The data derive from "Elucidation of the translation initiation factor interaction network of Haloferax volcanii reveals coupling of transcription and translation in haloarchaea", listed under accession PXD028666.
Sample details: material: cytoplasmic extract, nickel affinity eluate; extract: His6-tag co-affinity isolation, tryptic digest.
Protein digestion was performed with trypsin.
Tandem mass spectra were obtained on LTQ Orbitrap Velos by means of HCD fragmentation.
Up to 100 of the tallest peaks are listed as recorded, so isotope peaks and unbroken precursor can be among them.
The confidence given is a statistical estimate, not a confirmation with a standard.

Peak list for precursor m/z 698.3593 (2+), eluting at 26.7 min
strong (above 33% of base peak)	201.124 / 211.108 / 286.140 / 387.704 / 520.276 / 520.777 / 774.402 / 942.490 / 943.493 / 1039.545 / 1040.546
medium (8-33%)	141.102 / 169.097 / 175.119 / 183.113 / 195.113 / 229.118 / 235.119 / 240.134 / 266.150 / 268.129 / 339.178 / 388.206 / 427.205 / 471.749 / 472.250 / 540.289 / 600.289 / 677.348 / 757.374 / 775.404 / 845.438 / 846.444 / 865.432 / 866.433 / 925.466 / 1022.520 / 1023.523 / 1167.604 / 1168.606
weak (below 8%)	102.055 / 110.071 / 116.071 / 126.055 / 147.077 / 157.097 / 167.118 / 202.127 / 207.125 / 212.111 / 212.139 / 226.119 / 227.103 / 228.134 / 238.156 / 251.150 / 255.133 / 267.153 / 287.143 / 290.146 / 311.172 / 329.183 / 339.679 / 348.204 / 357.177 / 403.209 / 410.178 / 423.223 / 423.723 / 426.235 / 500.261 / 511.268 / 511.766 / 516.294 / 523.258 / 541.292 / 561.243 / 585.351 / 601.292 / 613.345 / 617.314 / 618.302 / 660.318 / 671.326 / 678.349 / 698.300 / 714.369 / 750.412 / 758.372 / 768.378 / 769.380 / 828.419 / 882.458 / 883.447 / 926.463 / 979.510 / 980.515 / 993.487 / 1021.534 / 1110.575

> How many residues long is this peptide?
Length: 13 residues.

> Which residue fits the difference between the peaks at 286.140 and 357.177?
The match is alanine (A): gap 71.037, residue mass 71.037.

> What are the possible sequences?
{"EVGAPPAPHLHDR": 0.99}

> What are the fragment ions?
  1039.545 y9
  942.490 y8
  520.276 y9^2+
  774.402 y6
  1040.546 y9 isotope
  211.108 b2-H2O
  201.124 a2
  387.704 y6^2+
  943.493 y8 isotope
  520.777 y9^2+ isotope
  286.140 b3
  268.129 b3-H2O
  471.749 y8^2+
  175.119 y1
  845.438 y7
  266.150 int. APP
  775.404 y6 isotope
  1167.604 y11
  1022.520 y9-NH3
  540.289 y4
  427.205 y3
  472.250 y8^2+ isotope
  388.206 y6^2+ isotope
  229.118 b2
  235.119 int. PH
  1168.606 y11 isotope
  195.113 int. PP
  677.348 y5
  757.374 y6-NH3
  169.097 int. AP
  141.102 int. AP-CO
  600.289 int. PHLHD
  925.466 y8-NH3
  846.444 y7 isotope
  1023.523 y9-NH3 isotope
  423.223 y7^2+
  110.071 imm H
  329.183 a4
  613.345 int. PPAPHL
  290.146 y2
  410.178 y3-NH3
  102.055 a1
  516.294 int. PAPHL
  167.118 int. PP-CO
  500.261 int. PPAPH
  423.723 y7^2+ isotope
  1021.534 y9-H2O
  403.209 int. PAPH
  202.127 a2 isotope
  357.177 b4
  287.143 b3 isotope
  828.419 y7-NH3
  1110.575 y10
  251.150 int. HL
  523.258 y4-NH3
  758.372 y6-NH3 isotope
  926.463 y8-NH3 isotope
  207.125 int. PH-CO
  348.204 int. PHL
  678.349 y5 isotope
  511.268 y9-H2O^2+
  511.766 y9-H2O^2+ isotope
  541.292 y4 isotope
  660.318 y5-NH3
  212.111 b2-H2O isotope
  228.134 int. VGA
  226.119 int. GAP
  267.153 int. APP isotope
  157.097 int. VG
  601.292 int. PHLHD isotope

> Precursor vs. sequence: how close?
The mass error is -1.0 ppm, as the calculated m/z is 698.3600.

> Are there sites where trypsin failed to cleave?
The peptide contains none.

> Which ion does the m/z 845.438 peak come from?
You are looking at y7 at m/z 845.438, which corresponds to the last 7 residues (APHLHDR), charge 1+.

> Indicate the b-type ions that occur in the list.
b2, b3 and b4.